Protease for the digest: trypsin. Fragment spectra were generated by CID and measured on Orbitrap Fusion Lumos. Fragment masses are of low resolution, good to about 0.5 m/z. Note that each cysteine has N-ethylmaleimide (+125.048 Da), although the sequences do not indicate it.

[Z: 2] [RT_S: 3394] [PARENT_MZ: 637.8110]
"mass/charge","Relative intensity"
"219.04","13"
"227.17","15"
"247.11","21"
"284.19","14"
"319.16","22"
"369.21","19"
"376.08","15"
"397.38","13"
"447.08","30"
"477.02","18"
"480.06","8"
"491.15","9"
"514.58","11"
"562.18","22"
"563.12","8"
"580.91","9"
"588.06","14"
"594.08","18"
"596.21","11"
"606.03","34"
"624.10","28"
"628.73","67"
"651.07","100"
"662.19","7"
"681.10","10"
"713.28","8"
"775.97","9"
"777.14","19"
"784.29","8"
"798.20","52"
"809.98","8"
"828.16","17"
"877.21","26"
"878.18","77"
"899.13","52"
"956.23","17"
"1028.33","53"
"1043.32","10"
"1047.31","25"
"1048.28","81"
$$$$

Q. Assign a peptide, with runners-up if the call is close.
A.
1. VFETFGFQSGR [high]

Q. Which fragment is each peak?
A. 219.04 a2+, 376.08 b3+, 447.08 y4+, 477.02 b4+, 514.58 y9++, 588.06 y10++, 594.08 y5+, 606.03 b5-H2O+, 624.10 b5+, 628.73 parent-H2O++, 651.07 y6+, 681.10 b6+, 798.20 y7+, 828.16 b7+, 899.13 y8+, 956.23 b8+, 1028.33 y9+, 1043.32 b9+